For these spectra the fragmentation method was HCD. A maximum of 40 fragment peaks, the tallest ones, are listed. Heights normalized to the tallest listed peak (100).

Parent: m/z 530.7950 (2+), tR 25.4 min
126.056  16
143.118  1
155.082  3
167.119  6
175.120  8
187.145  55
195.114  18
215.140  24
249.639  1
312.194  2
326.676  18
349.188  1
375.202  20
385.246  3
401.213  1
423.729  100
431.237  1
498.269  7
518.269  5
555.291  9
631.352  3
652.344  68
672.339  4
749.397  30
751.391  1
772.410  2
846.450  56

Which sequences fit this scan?
1. TLPPPGPPER	0.99

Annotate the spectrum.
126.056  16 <?>
143.118  1 <?>
155.082  3 <int(PG)>
167.119  6 <int(PP-CO)>
175.120  8 <y1>
187.145  55 <a2>
195.114  18 <int(PP)>
215.140  24 <b2>
249.639  1 <?>
312.194  2 <b3>
326.676  18 <y6²⁺>
349.188  1 <int(PPPG)>
375.202  20 <y7²⁺>
385.246  3 <?>
401.213  1 <y3>
423.729  100 <y8²⁺>
431.237  1 <?>
498.269  7 <y4>
518.269  5 <?>
555.291  9 <y5>
631.352  3 <?>
652.344  68 <y6>
672.339  4 <?>
749.397  30 <y7>
751.391  1 <?>
772.410  2 <?>
846.450  56 <y8>